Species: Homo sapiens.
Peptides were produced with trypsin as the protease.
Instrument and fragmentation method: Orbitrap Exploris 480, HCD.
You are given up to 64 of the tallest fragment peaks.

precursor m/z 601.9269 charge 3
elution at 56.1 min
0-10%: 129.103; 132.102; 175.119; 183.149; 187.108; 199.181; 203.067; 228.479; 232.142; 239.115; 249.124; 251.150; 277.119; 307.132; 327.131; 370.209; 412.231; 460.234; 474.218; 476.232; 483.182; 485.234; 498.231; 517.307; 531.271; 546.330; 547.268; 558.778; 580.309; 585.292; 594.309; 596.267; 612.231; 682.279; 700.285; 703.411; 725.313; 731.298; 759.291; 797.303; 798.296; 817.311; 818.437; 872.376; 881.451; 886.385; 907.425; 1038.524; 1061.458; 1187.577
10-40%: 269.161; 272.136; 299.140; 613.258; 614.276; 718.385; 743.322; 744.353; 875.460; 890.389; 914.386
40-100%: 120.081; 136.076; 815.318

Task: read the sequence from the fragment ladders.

Precursor (3+) at m/z 601.9269: neutral mass 1802.759 Da.

In the y series, reading runs from the C-terminus and begins at water plus a proton (19.018):
y1 132.102: +113.084 = L/I
y2 269.161: +137.059 = H
y3 370.209: +101.048 = T
y4 485.234: +115.025 = D
y5 614.276: +129.042 = E
y6 743.322: +129.046 = E
y7 890.389: +147.067 = F
MH+ minus the last y ion: 913.38 = an unresolved gap

b series read N-terminus first; origin at a proton (1.007):
b2 272.136: +271.129 = a mass that would fit D + R
b4 498.231: +226.095 = a mass that would fit E + P
b5 613.258: +115.027 = D
b6 700.285: +87.027 = S
b7 815.318: +115.033 = D
b8 914.386: +99.068 = V
b9 1061.458: +147.072 = F

Sequence with mass gaps: (271.129 Da)(226.095 Da)DSDVFEEDTHL. I and L are not distinguished.

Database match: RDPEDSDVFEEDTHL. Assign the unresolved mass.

271.129 Da is RD, whose residues add up to 271.128.
226.095 Da is PE, whose residues add up to 226.095.
Calculated mass 1802.760 Da; observed 1802.759 Da.

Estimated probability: 0.99
Marked peaks:
m/z 120.081: Imm-F
m/z 132.102: y1
m/z 203.067: internal-DS
m/z 239.115: internal-TH
m/z 249.124: internal-FE-28
m/z 251.150: y2-18
m/z 269.161: y2
m/z 272.136: b2
m/z 277.119: internal-FE
m/z 307.132: b5^2
m/z 370.209: y3
m/z 483.182: internal-EDTH
m/z 485.234: y4
m/z 498.231: b4
m/z 596.267: y10^2
m/z 613.258: b5
m/z 614.276: y5
m/z 682.279: b6-18
m/z 700.285: b6
m/z 725.313: y6-18
m/z 743.322: y6
m/z 797.303: b7-18
m/z 798.296: b7-17
m/z 815.318: b7
m/z 872.376: y7-18
m/z 886.385: a8
m/z 890.389: y7
m/z 914.386: b8
m/z 1061.458: b9